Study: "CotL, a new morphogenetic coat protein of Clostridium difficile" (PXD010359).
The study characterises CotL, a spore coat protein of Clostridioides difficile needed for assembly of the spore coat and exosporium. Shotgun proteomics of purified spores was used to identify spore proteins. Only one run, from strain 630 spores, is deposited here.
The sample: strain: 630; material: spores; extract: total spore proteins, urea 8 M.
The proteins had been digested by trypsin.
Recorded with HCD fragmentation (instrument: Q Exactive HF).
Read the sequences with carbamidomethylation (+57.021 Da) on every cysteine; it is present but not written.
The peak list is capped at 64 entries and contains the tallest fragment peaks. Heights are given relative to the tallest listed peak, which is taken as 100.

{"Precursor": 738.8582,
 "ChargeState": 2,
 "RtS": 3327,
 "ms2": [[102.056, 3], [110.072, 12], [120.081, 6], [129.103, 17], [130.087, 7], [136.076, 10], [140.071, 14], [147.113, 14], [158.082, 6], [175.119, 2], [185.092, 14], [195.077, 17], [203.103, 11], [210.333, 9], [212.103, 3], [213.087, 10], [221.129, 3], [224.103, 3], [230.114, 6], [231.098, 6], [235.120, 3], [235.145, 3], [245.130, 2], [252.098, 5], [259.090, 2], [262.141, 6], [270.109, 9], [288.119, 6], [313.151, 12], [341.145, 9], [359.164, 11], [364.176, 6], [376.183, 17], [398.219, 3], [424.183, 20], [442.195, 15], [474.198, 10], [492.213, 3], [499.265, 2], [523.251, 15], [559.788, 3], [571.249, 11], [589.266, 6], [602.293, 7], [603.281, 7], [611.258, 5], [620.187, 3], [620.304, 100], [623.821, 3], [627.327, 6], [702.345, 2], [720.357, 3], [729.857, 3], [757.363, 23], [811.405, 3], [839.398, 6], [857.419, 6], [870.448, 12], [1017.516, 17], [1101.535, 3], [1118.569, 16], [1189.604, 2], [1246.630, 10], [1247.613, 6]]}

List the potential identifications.
ETGATFLHPFNDK
Probability: 0.99
Other contenders: -

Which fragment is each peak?
102.056 -> a(1), 110.072 -> imm. H, 120.081 -> imm. F, 129.103 -> y(1)-18, 130.087 -> y(1)-17, 147.113 -> y(1), 203.103 -> a(2), 212.103 -> internal-TGA-18, 213.087 -> b(2)-18, 230.114 -> internal-TGA, 231.098 -> b(2), 235.120 -> internal-HP, 245.130 -> internal-PF, 262.141 -> y(2), 270.109 -> b(3)-18, 288.119 -> b(3), 341.145 -> b(4)-18, 376.183 -> y(3), 398.219 -> internal-FLH, 442.195 -> b(5)-18, 474.198 -> internal-PFND, 499.265 -> internal-TFLH, 523.251 -> y(4), 559.788 -> y(9)^2, 589.266 -> b(6)-18, 602.293 -> y(5)-18, 603.281 -> y(5)-17, 620.304 -> y(5), 623.821 -> y(11)^2, 702.345 -> b(7)-18, 720.357 -> b(7), 729.857 -> precursor-18^2, 757.363 -> y(6), 839.398 -> b(8)-18, 857.419 -> b(8), 870.448 -> y(7), 1017.516 -> y(8), 1101.535 -> b(10), 1118.569 -> y(9), 1189.604 -> y(10), 1246.630 -> y(11)

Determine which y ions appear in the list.
y1, y2, y3, y4, y5, y6, y7, y8, y9, y10 and y11.

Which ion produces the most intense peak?
The identity of the m/z 620.304 peak is y(5): the last 5 residues (PFNDK), charge 1+.